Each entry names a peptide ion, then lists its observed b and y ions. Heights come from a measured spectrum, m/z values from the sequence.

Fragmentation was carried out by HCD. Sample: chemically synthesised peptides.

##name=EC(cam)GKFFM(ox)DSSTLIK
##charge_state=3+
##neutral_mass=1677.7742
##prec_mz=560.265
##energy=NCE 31
| m/z | Relative | ion |
| :-: | :-: | :-: |
| 147.113 | 932 | y1 |
| 187.144 | 51 | y3²⁺ |
| 260.197 | 333 | y2 |
| 290.081 | 96 | b2 |
| 373.281 | 125 | y3 |
| 385.171 | 91 | b6²⁺ |
| 455.731 | 98 | y8²⁺ |
| 474.329 | 172 | y4 |
| 475.197 | 76 | b4 |
| 529.265 | 112 | y9²⁺ |
| 561.361 | 515 | y5 |
| 602.800 | 109 | y10²⁺ |
| 648.393 | 515 | y6 |
| 666.847 | 134 | y11²⁺ |
| 695.358 | 999 | y12²⁺ |
| 763.420 | 882 | y7 |
| 775.373 | 155 | y13²⁺ |
| 910.455 | 297 | y8 |
| 1057.523 | 122 | y9 |
| 1204.592 | 129 | y10 |
//

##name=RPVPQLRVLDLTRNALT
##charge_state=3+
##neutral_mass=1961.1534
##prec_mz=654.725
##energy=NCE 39
| m/z | Relative | ion |
| :-: | :-: | :-: |
| 120.066 | 177 | y1 |
| 225.645 | 29 | b4²⁺ |
| 233.150 | 58 | y2 |
| 254.161 | 102 | b2 |
| 289.674 | 24 | b5²⁺ |
| 346.216 | 12 | b6²⁺ |
| 353.230 | 289 | b3 |
| 424.267 | 260 | b7²⁺ |
| 450.282 | 28 | b4 |
| 473.801 | 28 | b8²⁺ |
| 530.343 | 72 | b9²⁺ |
| 558.325 | 56 | y10²⁺ |
| 574.331 | 60 | y5 |
| 578.341 | 227 | b5 |
| 587.856 | 999 | b10²⁺ |
| 636.375 | 39 | y11²⁺ |
| 644.398 | 203 | b11²⁺ |
| 675.378 | 97 | y6 |
| 691.425 | 120 | b6 |
| 692.917 | 27 | y12²⁺ |
| 694.922 | 161 | b12²⁺ |
| 756.946 | 30 | y13²⁺ |
| 788.462 | 532 | y7 |
| 805.473 | 385 | y14²⁺ |
| 829.994 | 41 | b14²⁺ |
| 855.007 | 63 | y15²⁺ |
| 903.533 | 491 | y16²⁺ |
| 1016.573 | 149 | y9 |
| 1115.642 | 185 | y10 |
//

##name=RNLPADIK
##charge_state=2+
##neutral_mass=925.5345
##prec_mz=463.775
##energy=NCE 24
| m/z | Relative | ion |
| :-: | :-: | :-: |
| 147.113 | 154 | y1 |
| 241.148 | 2 | b4²⁺ |
| 260.197 | 668 | y2 |
| 271.151 | 2 | b2 |
| 276.666 | 2 | b5²⁺ |
| 334.180 | 16 | b6²⁺ |
| 375.224 | 10 | y3 |
| 384.235 | 31 | b3 |
| 390.722 | 1 | b7²⁺ |
| 446.261 | 4 | y4 |
| 481.288 | 2 | b4 |
| 543.314 | 14 | y5 |
| 552.325 | 22 | b5 |
| 656.398 | 2 | y6 |
| 667.352 | 999 | b6 |
| 770.441 | 7 | y7 |
| 780.436 | 141 | b7 |
//

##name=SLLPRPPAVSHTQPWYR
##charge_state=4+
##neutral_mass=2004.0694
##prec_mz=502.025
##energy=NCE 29
| m/z | Relative | ion |
| :-: | :-: | :-: |
| 175.119 | 58 | y1 |
| 201.123 | 385 | b2 |
| 314.207 | 43 | b3 |
| 494.243 | 38 | y7²⁺ |
| 524.262 | 23 | y3 |
| 532.279 | 27 | y13³⁺ |
| 537.759 | 27 | y8²⁺ |
| 564.630 | 999 | y14³⁺ |
| 602.325 | 764 | y15³⁺ |
| 621.314 | 186 | y4 |
| 640.020 | 26 | y16³⁺ |
| 671.339 | 38 | y11²⁺ |
| 719.865 | 83 | y12²⁺ |
| 741.415 | 32 | b14²⁺ |
| 749.373 | 76 | y5 |
| 846.442 | 26 | y14²⁺ |
| 850.421 | 84 | y6 |
//

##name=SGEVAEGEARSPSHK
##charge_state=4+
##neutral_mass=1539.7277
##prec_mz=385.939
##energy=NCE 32
| m/z | Relative | ion |
| :-: | :-: | :-: |
| 145.061 | 412 | b2 |
| 147.113 | 301 | y1 |
| 274.103 | 999 | b3 |
| 284.172 | 134 | y2 |
| 371.204 | 63 | y3 |
| 373.172 | 254 | b4 |
| 391.717 | 250 | y7²⁺ |
| 444.209 | 112 | b5 |
| 456.238 | 60 | y8²⁺ |
| 468.257 | 58 | y4 |
| 484.749 | 595 | y9²⁺ |
| 549.270 | 232 | y10²⁺ |
| 555.289 | 36 | y5 |
| 584.789 | 130 | y11²⁺ |
| 634.323 | 27 | y12²⁺ |
| 782.427 | 38 | y7 |
| 968.491 | 44 | y9 |
//

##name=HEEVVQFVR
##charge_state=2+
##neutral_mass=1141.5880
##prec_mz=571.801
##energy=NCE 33
| m/z | Relative | ion |
| :-: | :-: | :-: |
| 175.119 | 445 | y1 |
| 248.114 | 18 | b4²⁺ |
| 267.109 | 999 | b2 |
| 274.187 | 32 | y2 |
| 396.151 | 201 | b3 |
| 421.256 | 48 | y3 |
| 495.220 | 161 | b4 |
| 549.314 | 171 | y4 |
| 594.288 | 72 | b5 |
| 648.383 | 282 | y5 |
| 722.347 | 95 | b6 |
| 747.451 | 319 | y6 |
| 869.415 | 39 | b7 |
| 876.494 | 957 | y7 |
| 1005.536 | 879 | y8 |
//

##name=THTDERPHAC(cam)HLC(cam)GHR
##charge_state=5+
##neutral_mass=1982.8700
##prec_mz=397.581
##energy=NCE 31
| m/z | Relative | ion |
| :-: | :-: | :-: |
| 156.593 | 52 | y2²⁺ |
| 175.119 | 463 | y1 |
| 185.103 | 43 | y3²⁺ |
| 239.114 | 676 | b2 |
| 260.462 | 15 | y6³⁺ |
| 265.119 | 86 | y4²⁺ |
| 312.178 | 149 | y2 |
| 313.806 | 17 | y7³⁺ |
| 321.661 | 198 | y5²⁺ |
| 325.486 | 10 | b8³⁺ |
| 337.485 | 64 | y8³⁺ |
| 340.162 | 56 | b3 |
| 369.199 | 643 | y3 |
| 383.171 | 716 | y9³⁺ |
| 390.190 | 260 | y6²⁺ |
| 415.522 | 50 | y10³⁺ |
| 448.195 | 35 | b11³⁺ |
| 455.188 | 298 | b4 |
| 467.556 | 37 | y11³⁺ |
| 470.205 | 177 | y7²⁺ |
| 487.726 | 73 | b8²⁺ |
| 505.724 | 195 | y8²⁺ |
| 510.570 | 189 | y12³⁺ |
| 523.244 | 47 | b9²⁺ |
| 529.230 | 999 | y4 |
| 539.233 | 84 | b13³⁺ |
| 548.913 | 198 | y13³⁺ |
| 574.253 | 42 | y9²⁺ |
| 582.595 | 60 | y14³⁺ |
| 603.259 | 95 | b10²⁺ |
| 622.780 | 43 | y10²⁺ |
| 642.314 | 352 | y5 |
| 671.789 | 12 | b11²⁺ |
| 779.373 | 107 | y6 |
| 939.404 | 38 | y7 |
//

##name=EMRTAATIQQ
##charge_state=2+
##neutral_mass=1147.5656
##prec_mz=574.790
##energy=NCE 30
| m/z | Relative | ion |
| :-: | :-: | :-: |
| 147.076 | 999 | y1 |
| 275.135 | 229 | y2 |
| 381.184 | 104 | b7²⁺ |
| 388.219 | 36 | y3 |
| 417.191 | 36 | b3 |
| 437.726 | 76 | b8²⁺ |
| 501.755 | 61 | b9²⁺ |
| 518.239 | 16 | b4 |
| 560.304 | 22 | y5 |
| 589.276 | 65 | b5 |
| 660.313 | 206 | b6 |
| 761.361 | 852 | b7 |
| 874.445 | 933 | b8 |
| 1002.504 | 650 | b9 |
//